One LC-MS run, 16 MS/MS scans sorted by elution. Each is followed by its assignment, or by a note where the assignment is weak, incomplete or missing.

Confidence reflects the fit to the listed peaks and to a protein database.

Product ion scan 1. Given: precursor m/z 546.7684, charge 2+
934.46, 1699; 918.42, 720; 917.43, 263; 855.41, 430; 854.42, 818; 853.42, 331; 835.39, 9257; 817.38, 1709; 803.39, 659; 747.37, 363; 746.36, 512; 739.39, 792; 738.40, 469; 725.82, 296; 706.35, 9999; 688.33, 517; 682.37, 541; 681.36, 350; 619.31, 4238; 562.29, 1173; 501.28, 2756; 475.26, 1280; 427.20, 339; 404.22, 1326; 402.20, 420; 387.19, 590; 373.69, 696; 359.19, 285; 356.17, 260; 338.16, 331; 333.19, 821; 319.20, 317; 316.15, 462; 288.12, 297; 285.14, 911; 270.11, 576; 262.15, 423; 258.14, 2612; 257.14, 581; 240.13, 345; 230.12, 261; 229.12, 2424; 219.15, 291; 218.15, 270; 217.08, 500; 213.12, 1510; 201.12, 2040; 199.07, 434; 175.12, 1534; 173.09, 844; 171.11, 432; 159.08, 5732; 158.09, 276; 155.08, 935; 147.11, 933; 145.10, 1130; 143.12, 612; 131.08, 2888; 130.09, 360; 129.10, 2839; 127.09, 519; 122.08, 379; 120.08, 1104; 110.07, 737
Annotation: 175.12 -> y_1 +R; 262.15 -> y_2 +S; 333.19 -> y_3 +A; 404.22 -> y_4 +A; 475.26 -> y_5 +A; 562.29 -> y_6 +S; 619.31 -> y_7 +G; 706.35 -> y_8 +S; 835.39 -> y_9 +E; 934.46 -> y_10 +V; 159.08 -> b_2 +SA; 258.14 -> b_3 +V; 387.19 -> b_4 +E; 918.42 -> b_11; 158.09 -> y_1-17; 688.33 -> y_8-18; 817.38 -> y_9-18; 917.43 -> y_10-17; 240.13 -> b_3-18; 131.08 -> a_2; 359.19 -> a_4; 143.12 -> internal-AV-28; 171.11 -> internal-AV; 199.07 -> internal-ES-18; 201.12 -> internal-VE-28; 217.08 -> internal-ES; 229.12 -> internal-VE
Peptide call: SAVESGSAAASR, 99%
Calculated mass: 1091.5207 Da; Bond coverage: 10 of 11; Order taken from the database: S1-A2

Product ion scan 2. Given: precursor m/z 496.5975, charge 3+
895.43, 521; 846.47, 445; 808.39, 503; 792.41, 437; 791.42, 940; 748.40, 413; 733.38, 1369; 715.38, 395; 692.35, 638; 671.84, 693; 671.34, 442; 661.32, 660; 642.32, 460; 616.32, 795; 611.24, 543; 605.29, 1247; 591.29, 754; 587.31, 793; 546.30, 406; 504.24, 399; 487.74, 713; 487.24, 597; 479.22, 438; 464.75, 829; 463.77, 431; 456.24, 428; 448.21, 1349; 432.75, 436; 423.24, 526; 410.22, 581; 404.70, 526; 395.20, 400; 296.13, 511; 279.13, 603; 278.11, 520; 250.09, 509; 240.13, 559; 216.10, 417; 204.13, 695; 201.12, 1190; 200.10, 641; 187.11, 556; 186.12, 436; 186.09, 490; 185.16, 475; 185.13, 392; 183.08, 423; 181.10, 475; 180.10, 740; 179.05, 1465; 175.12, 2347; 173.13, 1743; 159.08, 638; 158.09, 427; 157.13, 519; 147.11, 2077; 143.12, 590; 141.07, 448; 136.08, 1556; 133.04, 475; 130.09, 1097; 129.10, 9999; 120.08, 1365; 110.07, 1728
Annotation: 175.12 -> y_1 +R; 504.24 -> y_4 +EAE; 605.29 -> y_5 +T; 733.38 -> y_6 +K; 846.47 -> y_7 +I; 616.32 -> y_11^2; 642.32 -> b_6; 158.09 -> y_1-17; 715.38 -> y_6-18; 671.34 -> y_12-18^2; 671.84 -> y_12-17^2; 240.13 -> b_2-17; 120.08 -> b_2-18^2
Peptide call: KQAQDAIKTEAER, 99%
Calculated mass: 1486.7740 Da; Bond coverage: 6 of 12; Order taken from the database: K1-Q2, A3-A6, E10-E12

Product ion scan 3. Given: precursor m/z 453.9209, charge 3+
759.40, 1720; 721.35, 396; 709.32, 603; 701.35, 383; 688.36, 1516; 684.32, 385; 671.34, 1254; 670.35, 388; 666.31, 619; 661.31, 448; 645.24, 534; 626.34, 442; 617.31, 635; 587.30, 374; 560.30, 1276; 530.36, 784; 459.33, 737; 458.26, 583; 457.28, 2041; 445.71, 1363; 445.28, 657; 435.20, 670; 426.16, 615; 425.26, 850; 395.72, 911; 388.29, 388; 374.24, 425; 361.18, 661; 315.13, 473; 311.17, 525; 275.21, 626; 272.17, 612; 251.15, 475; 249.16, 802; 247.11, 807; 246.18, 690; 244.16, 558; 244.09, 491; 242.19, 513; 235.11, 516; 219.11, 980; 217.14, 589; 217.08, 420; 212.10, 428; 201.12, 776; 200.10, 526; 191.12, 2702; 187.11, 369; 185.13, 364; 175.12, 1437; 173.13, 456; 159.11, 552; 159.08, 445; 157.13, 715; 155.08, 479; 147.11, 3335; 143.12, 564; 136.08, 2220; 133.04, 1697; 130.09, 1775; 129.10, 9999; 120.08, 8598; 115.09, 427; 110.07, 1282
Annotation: 147.11 -> y_1 +K; 275.21 -> y_2 +K; 388.29 -> y_3 +L; 459.33 -> y_4 +A; 530.36 -> y_5 +A; 242.19 -> b_2 +KI; 458.26 -> b_4 +TD; 587.30 -> b_5 +E; 129.10 -> y_1-18; 130.09 -> y_1-17; 684.32 -> b_6-17
Peptide call: KITDENEAALKK, 90%
Calculated mass: 1358.7405 Da; Bond coverage: 8 of 11; Order taken from the database: K1-I2, T3-D4, N6-E7

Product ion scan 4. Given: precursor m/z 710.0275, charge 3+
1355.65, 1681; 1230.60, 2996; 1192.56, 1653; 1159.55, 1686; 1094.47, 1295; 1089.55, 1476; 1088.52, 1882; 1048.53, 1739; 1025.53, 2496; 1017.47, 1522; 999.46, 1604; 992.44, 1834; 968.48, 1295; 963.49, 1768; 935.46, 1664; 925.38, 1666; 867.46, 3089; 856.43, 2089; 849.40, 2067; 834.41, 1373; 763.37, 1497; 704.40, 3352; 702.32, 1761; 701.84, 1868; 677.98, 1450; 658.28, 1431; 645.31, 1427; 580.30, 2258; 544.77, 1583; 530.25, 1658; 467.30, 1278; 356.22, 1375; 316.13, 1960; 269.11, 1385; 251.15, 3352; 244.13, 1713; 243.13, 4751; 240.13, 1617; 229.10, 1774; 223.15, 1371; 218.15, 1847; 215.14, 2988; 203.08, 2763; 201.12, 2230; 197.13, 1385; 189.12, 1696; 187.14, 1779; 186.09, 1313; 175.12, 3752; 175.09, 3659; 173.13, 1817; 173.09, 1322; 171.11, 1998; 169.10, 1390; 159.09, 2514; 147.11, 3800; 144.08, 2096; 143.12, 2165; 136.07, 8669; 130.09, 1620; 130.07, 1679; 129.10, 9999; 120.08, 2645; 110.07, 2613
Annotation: 175.12 -> y_1 +R; 704.40 -> y_6; 867.46 -> y_7 +Y; 1025.53 -> y_9 +GT; 1355.65 -> y_12 +TND; 856.43 -> y_15^2 +DKL; 963.49 -> y_17^2 +TI; 203.08 -> b_2 +MA; 175.09 -> a_2; 136.07 -> immonium Y
Peptide call: MATIDKLTNDGTYSNLSKR, 90%
Calculated mass: 2127.0630 Da; Bond coverage: 7 of 18; Order taken from the database: M1-A2, T3-I4, D5-L7, T8-D10, G11-T12, S14-K18

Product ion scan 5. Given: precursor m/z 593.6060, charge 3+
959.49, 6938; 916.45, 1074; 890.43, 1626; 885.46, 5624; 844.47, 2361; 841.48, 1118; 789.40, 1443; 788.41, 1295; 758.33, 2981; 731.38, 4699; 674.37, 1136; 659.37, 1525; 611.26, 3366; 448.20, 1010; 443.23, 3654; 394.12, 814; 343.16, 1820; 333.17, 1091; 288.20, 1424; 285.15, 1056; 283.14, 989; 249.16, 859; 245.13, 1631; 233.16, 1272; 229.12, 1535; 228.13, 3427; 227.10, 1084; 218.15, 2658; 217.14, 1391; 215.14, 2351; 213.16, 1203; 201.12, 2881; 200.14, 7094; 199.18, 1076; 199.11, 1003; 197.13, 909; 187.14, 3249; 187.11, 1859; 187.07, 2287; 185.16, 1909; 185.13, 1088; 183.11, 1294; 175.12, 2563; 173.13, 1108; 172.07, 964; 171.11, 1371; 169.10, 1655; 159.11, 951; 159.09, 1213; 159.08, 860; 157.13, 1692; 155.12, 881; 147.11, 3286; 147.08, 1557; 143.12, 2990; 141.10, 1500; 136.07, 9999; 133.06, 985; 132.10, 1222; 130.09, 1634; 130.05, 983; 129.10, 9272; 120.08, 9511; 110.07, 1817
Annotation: 147.11 -> y_1 +K; 218.15 -> y_2 +A; 333.17 -> y_3 +D; 448.20 -> y_4 +D; 611.26 -> y_5 +Y; 758.33 -> y_6 +F; 890.43 -> b_9; 129.10 -> y_1-18; 130.09 -> y_1-17; 200.14 -> y_2-18; 201.12 -> y_2-17; 187.11 -> a_2; 394.12 -> internal-YDD; 120.08 -> immonium F; 136.07 -> immonium Y
Peptide call: VDYKGGVGNMFYDDAK, 90%
Calculated mass: 1777.7981 Da; Bond coverage: 7 of 15; Order taken from the database: V1-N9

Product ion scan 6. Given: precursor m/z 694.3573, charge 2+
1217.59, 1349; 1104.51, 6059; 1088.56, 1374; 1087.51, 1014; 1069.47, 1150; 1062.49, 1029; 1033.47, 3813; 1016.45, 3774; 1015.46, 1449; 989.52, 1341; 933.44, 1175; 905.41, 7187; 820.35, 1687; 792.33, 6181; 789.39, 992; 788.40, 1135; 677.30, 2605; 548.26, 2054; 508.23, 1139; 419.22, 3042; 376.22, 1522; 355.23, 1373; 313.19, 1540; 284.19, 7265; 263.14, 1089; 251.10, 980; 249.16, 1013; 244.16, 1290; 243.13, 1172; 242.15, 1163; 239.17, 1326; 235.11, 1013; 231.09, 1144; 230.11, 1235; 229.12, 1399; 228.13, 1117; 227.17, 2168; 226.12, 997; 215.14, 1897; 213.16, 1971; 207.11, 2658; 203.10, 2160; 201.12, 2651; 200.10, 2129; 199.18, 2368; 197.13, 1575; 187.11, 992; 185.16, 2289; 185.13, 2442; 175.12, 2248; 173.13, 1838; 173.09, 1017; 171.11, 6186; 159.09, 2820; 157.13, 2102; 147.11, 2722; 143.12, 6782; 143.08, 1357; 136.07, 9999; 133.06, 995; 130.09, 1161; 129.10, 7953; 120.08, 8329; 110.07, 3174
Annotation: 147.11 -> y_1 +K; 419.22 -> y_4 +GNT; 548.26 -> y_5 +E; 677.30 -> y_6 +E; 792.33 -> y_7 +D; 905.41 -> y_8 +L; 1033.47 -> y_9 +Q; 1104.51 -> y_10 +A; 1217.59 -> y_11 +L; 171.11 -> b_2 +GL; 284.19 -> b_3 +L; 355.23 -> b_4 +A; 129.10 -> y_1-18; 130.09 -> y_1-17; 1015.46 -> y_9-18; 1016.45 -> y_9-17; 508.23 -> y_9-18^2; 143.12 -> a_2; 157.13 -> internal-LA-28; 185.13 -> internal-LA; 199.18 -> internal-LL-28; 200.10 -> internal-AQ; 201.12 -> internal-LD-28; 227.17 -> internal-LL; 229.12 -> internal-LD; 242.15 -> internal-QL; 313.19 -> internal-LAQ
Peptide call: GLLAQLDEEGNTK, 99%
Calculated mass: 1386.6991 Da; Bond coverage: 9 of 12; Order taken from the database: G1-L2, G10-T12

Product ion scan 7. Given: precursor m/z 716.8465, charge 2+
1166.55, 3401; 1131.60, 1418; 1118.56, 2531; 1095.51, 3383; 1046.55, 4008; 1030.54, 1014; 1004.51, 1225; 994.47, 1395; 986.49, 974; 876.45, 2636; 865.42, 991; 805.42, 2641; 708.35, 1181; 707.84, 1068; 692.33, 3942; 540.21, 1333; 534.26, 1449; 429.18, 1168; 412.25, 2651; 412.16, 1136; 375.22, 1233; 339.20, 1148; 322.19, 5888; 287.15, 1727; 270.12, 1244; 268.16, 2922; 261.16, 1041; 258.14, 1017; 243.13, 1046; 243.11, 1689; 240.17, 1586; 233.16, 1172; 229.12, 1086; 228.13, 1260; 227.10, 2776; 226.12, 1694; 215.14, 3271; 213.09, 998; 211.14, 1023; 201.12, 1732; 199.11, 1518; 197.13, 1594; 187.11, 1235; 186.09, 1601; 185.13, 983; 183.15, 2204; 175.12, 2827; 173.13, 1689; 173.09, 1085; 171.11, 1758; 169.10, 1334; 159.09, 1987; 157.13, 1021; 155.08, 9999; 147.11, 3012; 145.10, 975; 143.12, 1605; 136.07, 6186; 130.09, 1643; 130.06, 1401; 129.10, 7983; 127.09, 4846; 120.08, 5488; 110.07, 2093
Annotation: 147.11 -> y_1 +K; 986.49 -> y_8; 129.10 -> y_1-18; 130.09 -> y_1-17; 258.14 -> y_2-18; 707.84 -> precursor-18^2; 110.07 -> immonium H; 120.08 -> immonium F; 708.35 -> precursor-18^2 13C
Peptide call: GFIEQLTAHC(cam)EK, 60%; else anything else, 40%

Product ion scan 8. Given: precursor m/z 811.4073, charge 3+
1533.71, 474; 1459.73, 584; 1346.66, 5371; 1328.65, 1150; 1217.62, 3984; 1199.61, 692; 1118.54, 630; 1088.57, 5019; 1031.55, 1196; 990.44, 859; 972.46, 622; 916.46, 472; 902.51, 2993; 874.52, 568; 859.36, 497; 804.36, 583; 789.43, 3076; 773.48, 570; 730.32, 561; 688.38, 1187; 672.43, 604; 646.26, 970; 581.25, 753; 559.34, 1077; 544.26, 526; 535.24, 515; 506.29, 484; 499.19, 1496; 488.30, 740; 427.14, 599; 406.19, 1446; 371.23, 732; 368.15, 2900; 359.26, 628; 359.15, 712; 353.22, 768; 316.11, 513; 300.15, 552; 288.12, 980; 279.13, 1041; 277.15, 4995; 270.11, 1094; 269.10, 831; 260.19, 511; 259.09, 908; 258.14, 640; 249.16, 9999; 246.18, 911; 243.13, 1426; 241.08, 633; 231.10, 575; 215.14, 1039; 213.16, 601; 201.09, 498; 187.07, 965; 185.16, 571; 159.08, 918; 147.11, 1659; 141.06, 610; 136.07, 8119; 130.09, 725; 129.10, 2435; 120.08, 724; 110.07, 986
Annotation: 147.11 -> y_1 +K; 260.19 -> y_2 +I; 672.43 -> y_6; 773.48 -> y_7 +T; 874.52 -> y_8 +T; 1533.71 -> y_14; 916.46 -> y_17^2 +GLK; 159.08 -> b_2 +AS; 288.12 -> b_3 +E; 359.15 -> b_4 +A; 129.10 -> y_1-18; 130.09 -> y_1-17; 972.46 -> y_18-17^2; 141.06 -> b_2-18; 270.11 -> b_3-18
Peptide call: ASEALEGLKGDNEDETTGIEIIK, 90%
Calculated mass: 2431.1966 Da; Bond coverage: 10 of 22; Order taken from the database: A1-S2, L5-E6, G7-K9, G10-E15, G18-I21

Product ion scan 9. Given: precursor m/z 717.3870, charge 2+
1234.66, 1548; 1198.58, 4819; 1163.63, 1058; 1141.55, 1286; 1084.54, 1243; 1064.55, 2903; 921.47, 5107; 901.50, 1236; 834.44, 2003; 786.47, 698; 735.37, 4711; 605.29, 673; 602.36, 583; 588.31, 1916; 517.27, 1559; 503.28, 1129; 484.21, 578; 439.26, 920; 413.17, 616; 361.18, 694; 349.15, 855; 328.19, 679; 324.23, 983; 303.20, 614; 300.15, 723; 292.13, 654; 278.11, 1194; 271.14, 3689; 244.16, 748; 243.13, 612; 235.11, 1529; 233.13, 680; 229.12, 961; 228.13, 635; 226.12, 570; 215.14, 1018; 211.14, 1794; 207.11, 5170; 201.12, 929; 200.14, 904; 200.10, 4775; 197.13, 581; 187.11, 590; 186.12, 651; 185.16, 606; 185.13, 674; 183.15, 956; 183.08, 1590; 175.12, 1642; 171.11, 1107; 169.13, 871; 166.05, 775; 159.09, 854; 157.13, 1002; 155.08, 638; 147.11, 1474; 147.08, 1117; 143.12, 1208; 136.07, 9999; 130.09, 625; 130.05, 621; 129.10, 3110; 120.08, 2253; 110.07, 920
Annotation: 147.11 -> y_1 +K; 303.20 -> y_3 +GV; 503.28 -> y_5 +AE; 786.47 -> y_8 +ALV; 901.50 -> y_9 +D; 1064.55 -> y_10 +Y; 1163.63 -> y_11 +V; 1234.66 -> y_12 +A; 200.10 -> b_2 +AQ; 271.14 -> b_3 +A; 129.10 -> y_1-18; 130.09 -> y_1-17; 183.08 -> b_2-17; 300.15 -> internal-DAL; 136.07 -> immonium Y
Peptide call: AQAVYDALVAEGVK, 99%
Calculated mass: 1432.7562 Da; Bond coverage: 8 of 13; Order taken from the database: A1-Q2, A7-V9, A10-E11, G12-V13

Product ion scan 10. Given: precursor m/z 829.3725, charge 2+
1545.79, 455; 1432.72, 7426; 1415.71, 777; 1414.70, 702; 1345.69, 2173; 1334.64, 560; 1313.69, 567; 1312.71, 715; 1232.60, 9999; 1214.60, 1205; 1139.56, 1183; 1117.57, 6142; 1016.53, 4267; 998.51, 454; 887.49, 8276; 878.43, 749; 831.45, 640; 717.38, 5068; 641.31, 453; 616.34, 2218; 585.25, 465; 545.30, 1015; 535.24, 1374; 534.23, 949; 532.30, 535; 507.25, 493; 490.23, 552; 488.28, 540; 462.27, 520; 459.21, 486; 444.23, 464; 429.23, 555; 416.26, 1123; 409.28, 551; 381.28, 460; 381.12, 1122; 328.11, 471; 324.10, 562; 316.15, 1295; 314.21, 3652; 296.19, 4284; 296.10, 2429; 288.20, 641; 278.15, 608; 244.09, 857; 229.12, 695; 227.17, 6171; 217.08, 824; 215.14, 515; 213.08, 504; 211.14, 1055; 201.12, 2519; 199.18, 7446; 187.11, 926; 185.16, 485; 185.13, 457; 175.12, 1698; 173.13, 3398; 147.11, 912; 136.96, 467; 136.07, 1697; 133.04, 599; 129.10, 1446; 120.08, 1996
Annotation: 147.11 -> y_1 +K; 278.15 -> y_2 +M; 462.27 -> y_4 +AI; 878.43 -> y_8; 1334.64 -> y_13; 324.10 -> b_2 +C(cam)Y; 381.12 -> b_3 +G; 129.10 -> y_1-18; 133.04 -> a_1; 296.10 -> a_2; 136.07 -> immonium Y
Peptide call: C(cam)YGANDVMEGVAIMK, 90%
Calculated mass: 1656.7310 Da; Bond coverage: 6 of 14; Order taken from the database: C1-Y2, A4-V7, M8-V11, A12-I13

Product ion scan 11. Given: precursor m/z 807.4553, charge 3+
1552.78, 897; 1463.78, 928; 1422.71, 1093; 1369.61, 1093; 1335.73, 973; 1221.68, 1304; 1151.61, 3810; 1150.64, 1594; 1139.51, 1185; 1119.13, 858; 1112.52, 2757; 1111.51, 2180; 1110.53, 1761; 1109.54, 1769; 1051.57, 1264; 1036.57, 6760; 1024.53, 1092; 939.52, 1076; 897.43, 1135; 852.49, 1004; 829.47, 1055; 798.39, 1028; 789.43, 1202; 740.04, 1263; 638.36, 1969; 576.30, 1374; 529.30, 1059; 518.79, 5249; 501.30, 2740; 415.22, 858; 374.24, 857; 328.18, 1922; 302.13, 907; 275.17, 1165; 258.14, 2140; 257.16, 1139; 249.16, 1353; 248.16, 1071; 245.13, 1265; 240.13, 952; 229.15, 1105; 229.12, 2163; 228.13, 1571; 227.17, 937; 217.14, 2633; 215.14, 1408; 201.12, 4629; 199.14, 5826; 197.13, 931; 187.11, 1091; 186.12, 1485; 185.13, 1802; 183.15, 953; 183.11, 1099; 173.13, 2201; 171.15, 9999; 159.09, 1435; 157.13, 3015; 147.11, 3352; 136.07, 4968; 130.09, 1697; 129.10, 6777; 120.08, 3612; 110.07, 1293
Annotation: 147.11 -> y_1 +K; 275.17 -> y_2 +Q; 374.24 -> y_3 +V; 829.47 -> y_8; 185.13 -> b_2 +AI; 1051.57 -> b_9; 1150.64 -> b_10 +V; 1221.68 -> b_11 +A; 1335.73 -> b_12 +N; 1463.78 -> b_14 +AG; 129.10 -> y_1-18; 130.09 -> y_1-17; 257.16 -> y_2-18; 258.14 -> y_2-17; 157.13 -> a_2
Peptide call: AIEEPLREIVANAGKEGAVVVQK, 90%
Calculated mass: 2419.3435 Da; Bond coverage: 10 of 22; Order taken from the database: A1-I2, E3-I9, A13-G14, E16-V20

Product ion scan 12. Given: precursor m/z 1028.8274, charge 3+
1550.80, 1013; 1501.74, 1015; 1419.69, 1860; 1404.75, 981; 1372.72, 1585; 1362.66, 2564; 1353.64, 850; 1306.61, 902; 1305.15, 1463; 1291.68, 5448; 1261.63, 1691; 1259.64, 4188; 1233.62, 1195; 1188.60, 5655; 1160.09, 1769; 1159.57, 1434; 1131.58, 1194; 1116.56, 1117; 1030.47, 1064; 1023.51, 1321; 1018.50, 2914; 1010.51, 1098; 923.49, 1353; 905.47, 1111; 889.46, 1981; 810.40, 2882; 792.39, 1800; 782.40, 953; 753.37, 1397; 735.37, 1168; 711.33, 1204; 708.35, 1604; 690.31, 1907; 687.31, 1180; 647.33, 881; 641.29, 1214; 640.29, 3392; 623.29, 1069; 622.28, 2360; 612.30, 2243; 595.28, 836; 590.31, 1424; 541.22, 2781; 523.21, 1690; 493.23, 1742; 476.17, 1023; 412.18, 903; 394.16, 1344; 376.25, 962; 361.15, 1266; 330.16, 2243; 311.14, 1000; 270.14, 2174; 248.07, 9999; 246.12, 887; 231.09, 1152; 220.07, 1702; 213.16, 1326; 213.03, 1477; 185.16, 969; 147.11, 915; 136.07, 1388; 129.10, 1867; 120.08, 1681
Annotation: 147.11 -> y_1 +K; 376.25 -> y_3 +TK; 1291.68 -> y_11; 1404.75 -> y_12 +L; 1159.57 -> y_21^2; 1261.63 -> y_23^2 +GF; 1305.15 -> y_24^2 +S; 1362.66 -> y_25^2 +D; 248.07 -> b_2 +SC(cam); 361.15 -> b_3 +I; 476.17 -> b_4 +D; 129.10 -> y_1-18; 1353.64 -> y_25-18^2; 220.07 -> a_2; 120.08 -> immonium F; 136.07 -> immonium Y
Peptide call: SC(cam)IDSGFSSVMIDGSHLPYEENVALTKK, 90%
Calculated mass: 3083.4580 Da; Bond coverage: 9 of 27; Order taken from the database: S1-C2, G6-F7, S8-H16, P18-L25, T26-K27

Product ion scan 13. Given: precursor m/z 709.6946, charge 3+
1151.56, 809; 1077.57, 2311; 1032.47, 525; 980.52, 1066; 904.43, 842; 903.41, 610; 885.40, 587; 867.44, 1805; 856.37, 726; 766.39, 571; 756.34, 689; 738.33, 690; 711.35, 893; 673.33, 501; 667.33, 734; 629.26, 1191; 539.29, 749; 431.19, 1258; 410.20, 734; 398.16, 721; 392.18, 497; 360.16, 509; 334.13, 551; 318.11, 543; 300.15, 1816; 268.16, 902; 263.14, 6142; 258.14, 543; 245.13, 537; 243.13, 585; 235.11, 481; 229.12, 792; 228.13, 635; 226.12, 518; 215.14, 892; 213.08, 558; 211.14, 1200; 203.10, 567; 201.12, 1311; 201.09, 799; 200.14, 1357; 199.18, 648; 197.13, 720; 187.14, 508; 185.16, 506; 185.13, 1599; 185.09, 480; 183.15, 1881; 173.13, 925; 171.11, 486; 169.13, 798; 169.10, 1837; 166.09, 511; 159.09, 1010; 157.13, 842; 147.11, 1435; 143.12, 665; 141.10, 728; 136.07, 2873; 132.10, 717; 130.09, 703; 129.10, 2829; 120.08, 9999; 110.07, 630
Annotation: 147.11 -> y_1 +K; 667.33 -> y_5; 766.39 -> y_6 +V; 867.44 -> y_7 +T; 980.52 -> y_8 +L; 1077.57 -> y_9 +P; 539.29 -> y_9^2; 756.34 -> b_7; 903.41 -> b_8 +F; 129.10 -> y_1-18; 130.09 -> y_1-17; 258.14 -> y_2-18; 213.08 -> b_2-18; 738.33 -> b_7-18; 885.40 -> b_8-18; 1032.47 -> b_9-18; 203.10 -> a_2; 392.18 -> internal-DYI; 398.16 -> internal-PGQD; 120.08 -> immonium F; 136.07 -> immonium Y
Peptide call: ETKPGQDFFPLTVDYIEK, 90%
Calculated mass: 2126.0572 Da; Bond coverage: 8 of 17; Order taken from the database: E1-D7, D14-E17

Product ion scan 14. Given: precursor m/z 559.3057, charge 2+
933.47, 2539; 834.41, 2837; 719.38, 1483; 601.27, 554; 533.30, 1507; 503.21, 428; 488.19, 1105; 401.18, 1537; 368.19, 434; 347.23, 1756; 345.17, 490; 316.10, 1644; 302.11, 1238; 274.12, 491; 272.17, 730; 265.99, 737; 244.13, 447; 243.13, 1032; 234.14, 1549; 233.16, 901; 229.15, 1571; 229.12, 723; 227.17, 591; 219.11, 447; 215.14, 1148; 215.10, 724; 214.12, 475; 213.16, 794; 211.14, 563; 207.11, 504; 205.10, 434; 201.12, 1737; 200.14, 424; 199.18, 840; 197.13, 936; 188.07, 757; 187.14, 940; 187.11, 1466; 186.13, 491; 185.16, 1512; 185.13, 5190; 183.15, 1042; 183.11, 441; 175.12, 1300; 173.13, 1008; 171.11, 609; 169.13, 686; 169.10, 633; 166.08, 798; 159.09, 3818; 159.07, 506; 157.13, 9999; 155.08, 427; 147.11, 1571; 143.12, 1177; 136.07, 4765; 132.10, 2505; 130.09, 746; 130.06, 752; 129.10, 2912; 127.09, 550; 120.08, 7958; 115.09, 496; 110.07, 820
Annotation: 147.11 -> y_1 +K; 234.14 -> y_2 +S; 347.23 -> y_3 +L; 533.30 -> y_4 +W; 719.38 -> y_5 +W; 834.41 -> y_6 +D; 933.47 -> y_7 +V; 185.13 -> b_2 +AL; 129.10 -> y_1-18; 130.09 -> y_1-17; 157.13 -> a_2; 401.18 -> internal-VDW; 488.19 -> internal-DWW; 601.27 -> internal-DWWL; 159.09 -> immonium W
Peptide call: ALVDWWLSK, 99%
Calculated mass: 1116.5968 Da; Bond coverage: 7 of 8; Order taken from the database: A1-L2

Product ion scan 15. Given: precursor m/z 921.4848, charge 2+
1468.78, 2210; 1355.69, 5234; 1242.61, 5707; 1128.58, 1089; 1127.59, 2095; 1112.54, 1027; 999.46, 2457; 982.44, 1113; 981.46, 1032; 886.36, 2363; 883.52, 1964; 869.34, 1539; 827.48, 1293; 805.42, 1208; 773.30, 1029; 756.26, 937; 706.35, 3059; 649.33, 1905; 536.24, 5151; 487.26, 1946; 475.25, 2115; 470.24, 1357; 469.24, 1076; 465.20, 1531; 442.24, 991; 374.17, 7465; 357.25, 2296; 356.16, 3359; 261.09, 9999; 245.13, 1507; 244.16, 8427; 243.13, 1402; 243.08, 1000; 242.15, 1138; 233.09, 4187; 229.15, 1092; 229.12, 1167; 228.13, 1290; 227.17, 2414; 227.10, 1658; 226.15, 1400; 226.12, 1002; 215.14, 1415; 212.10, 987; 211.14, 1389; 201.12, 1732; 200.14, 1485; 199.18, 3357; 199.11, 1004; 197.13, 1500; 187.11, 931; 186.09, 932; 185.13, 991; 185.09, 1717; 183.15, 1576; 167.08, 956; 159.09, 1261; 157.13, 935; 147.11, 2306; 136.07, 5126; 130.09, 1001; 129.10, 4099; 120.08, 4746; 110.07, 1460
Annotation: 147.11 -> y_1 +K; 244.16 -> y_2 +P; 357.25 -> y_3 +L; 883.52 -> y_8; 1127.59 -> y_10 +DE; 1242.61 -> y_11 +D; 1355.69 -> y_12 +L; 1468.78 -> y_13 +L; 261.09 -> b_2 +EM; 374.17 -> b_3 +L; 487.26 -> b_4 +L; 129.10 -> y_1-18; 130.09 -> y_1-17; 226.15 -> y_2-18; 243.08 -> b_2-18; 356.16 -> b_3-18; 469.24 -> b_4-18; 233.09 -> a_2; 183.15 -> internal-LP-28; 199.18 -> internal-LL-28; 201.12 -> internal-LD-28; 211.14 -> internal-LP; 215.14 -> internal-EL-28; 227.17 -> internal-LL; 229.12 -> internal-LD; 243.13 -> internal-EL; 245.13 -> internal-ML
Peptide call: EMLLLDDEGNELLLPK, 99%
Calculated mass: 1840.9492 Da; Bond coverage: 9 of 15; Order taken from the database: E1-M2, D7-E8, G9-L13

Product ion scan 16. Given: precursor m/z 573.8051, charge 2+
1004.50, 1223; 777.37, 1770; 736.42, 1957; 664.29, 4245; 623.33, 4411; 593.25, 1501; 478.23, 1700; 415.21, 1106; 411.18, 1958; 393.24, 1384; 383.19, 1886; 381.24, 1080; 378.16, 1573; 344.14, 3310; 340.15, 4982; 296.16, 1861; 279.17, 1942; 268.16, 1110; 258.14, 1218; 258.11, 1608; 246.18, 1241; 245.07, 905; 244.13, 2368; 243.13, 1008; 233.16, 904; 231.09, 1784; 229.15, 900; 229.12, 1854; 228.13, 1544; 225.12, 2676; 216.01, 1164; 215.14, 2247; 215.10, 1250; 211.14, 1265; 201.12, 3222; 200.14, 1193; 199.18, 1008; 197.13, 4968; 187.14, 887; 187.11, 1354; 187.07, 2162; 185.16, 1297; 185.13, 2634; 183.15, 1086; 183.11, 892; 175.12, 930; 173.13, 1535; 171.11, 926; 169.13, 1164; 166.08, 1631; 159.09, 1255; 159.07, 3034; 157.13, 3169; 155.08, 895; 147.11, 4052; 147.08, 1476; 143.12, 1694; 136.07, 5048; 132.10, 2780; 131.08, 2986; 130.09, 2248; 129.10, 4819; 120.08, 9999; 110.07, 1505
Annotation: 147.11 -> y_1 +K; 246.18 -> y_2 +V; 393.24 -> y_3 +F; 623.33 -> y_5 +TE; 736.42 -> y_6 +L; 225.12 -> b_2 +(pyro)-QL; 340.15 -> b_3 +D; 411.18 -> b_4 +A; 129.10 -> y_1-18; 130.09 -> y_1-17; 229.15 -> y_2-17; 197.13 -> a_2; 383.19 -> a_4; 378.16 -> internal-TEF; 415.21 -> internal-ALTE; 120.08 -> immonium F
Peptide call: (pyro)-QLDALTEFVK, 99%
Calculated mass: 1145.5968 Da; Bond coverage: 7 of 9; Order taken from the database: Q1-L2, T6-E7

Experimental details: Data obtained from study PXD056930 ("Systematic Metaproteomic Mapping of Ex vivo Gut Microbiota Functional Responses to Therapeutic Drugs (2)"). Sample conditions: organism: human gut metagenome; material: feces (ex vivo cultured gut microbiota). Digested with trypsin. Fragmentation by HCD; spectra measured on Orbitrap Exploris 480.